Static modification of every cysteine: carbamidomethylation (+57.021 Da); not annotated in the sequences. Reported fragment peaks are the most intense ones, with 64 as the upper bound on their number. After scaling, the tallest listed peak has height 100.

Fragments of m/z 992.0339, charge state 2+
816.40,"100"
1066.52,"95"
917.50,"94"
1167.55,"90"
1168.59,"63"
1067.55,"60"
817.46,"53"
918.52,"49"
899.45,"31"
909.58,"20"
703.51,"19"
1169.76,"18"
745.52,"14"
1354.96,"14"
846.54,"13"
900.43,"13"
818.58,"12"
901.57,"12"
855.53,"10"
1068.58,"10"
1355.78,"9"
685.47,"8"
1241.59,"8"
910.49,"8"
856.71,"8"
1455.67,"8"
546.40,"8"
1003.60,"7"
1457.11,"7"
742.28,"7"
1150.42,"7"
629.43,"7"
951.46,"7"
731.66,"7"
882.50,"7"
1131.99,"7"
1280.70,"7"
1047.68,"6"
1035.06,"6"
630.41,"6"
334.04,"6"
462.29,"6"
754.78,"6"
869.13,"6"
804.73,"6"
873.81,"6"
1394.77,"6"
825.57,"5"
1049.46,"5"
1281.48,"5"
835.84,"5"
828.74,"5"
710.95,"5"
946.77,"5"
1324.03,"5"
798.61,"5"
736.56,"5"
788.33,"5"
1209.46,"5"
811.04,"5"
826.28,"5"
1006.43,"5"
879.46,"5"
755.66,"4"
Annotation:
y5: 629.43
y6 +L: 742.28
y7 +L: 855.53
y9 +PN: 1066.52
y10 +T: 1167.55
y11 +I: 1280.70
y14++ +QKL: 825.57
b3 +DAF: 334.04
b4 +Q: 462.29
b6 +KL: 703.51
b7 +I: 816.40
b8 +T: 917.50
b11 +PNL: 1241.59
b12 +L: 1354.96
b13 +T: 1455.67
b16++ +SQF: 909.58
y8-H2O: 951.46
y9-NH3: 1049.46
b6-H2O: 685.47
b7-H2O: 798.61
a7: 788.33
b8-H2O or y15++: 899.45
b7 iso1: 817.46
b8 iso1: 918.52
y9 iso1: 1067.55
y10 iso1: 1168.59
b12 iso1: 1355.78
Peptide call: DAFQKLITPNLLTSQFF
ID confidence: near certain, 99%
Modifications: none
Formula: C94H143N21O26
Error: +1.0 ppm
Share of listed intensity explained: 75%
Backbone bonds with an ion: 10 of 16

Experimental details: Species of origin: Schizosaccharomyces pombe OY26. Sample details: strain: oy26; material: whole cell lysate; extract: in-gel digest with AspN. Cleaved with Asp-N. How were the spectra acquired? On LTQ Orbitrap Elite, using CID. Fragment m/z values are accurate only to about 0.5.